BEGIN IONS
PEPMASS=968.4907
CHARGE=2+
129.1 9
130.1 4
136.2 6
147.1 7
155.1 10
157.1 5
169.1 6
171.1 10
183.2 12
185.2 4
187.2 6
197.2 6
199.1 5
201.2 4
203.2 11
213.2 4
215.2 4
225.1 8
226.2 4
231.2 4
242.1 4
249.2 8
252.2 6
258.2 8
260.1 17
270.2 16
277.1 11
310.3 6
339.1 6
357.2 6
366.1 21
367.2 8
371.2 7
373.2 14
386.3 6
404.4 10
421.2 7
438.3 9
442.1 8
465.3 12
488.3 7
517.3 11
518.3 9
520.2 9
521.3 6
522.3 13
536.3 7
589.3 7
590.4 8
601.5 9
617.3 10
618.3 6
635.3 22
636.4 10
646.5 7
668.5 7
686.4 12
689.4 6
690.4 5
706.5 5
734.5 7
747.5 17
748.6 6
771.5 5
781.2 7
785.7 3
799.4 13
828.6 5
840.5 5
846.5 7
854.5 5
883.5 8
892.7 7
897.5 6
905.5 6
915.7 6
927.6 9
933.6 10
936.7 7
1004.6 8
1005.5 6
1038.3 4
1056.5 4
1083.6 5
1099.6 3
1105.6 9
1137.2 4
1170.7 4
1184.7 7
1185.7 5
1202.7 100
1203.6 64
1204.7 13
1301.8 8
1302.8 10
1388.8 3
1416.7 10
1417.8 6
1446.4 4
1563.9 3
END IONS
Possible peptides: {"LGVCFDVPTASVTEIQEK": "firm, 99%"}
Mods: none
Formula: C85H138N20O29S
Calculated mass: 1934.9659 Da
Intensity explained: 48%
Observed mass: 1934.967 Da
Interpreted peaks:
129.1 → y1-H2O+
147.1 → y1+
171.1 → b2+
252.2 → b3-H2O+
258.2 → y2-H2O+
270.2 → b3+
373.2 → b4+
386.3 → y3-H2O+
404.4 → y3+
517.3 → y4+
520.2 → b5+
617.3 → b6-H2O+
635.3 → b6+
636.4 → b6+ isotope
646.5 → y5+
706.5 → a7+
734.5 → b7+
747.5 → y6+
748.6 → y6+ isotope
846.5 → y7+
883.5 → y16++
933.6 → y8+
1004.6 → y9+
1005.5 → y9+ isotope
1105.6 → y10+
1184.7 → y11-H2O+
1202.7 → y11+
1203.6 → y11+ isotope
1301.8 → y12+
1416.7 → y13+
1417.8 → y13+ isotope
1563.9 → y14+

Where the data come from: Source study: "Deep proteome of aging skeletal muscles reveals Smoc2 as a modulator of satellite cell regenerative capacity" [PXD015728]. Organism: Homo sapiens. Enzymatic digestion was performed using trypsin. Instrument | Orbitrap Fusion Lumos. Fragment masses are of low resolution, good to about 0.5 m/z.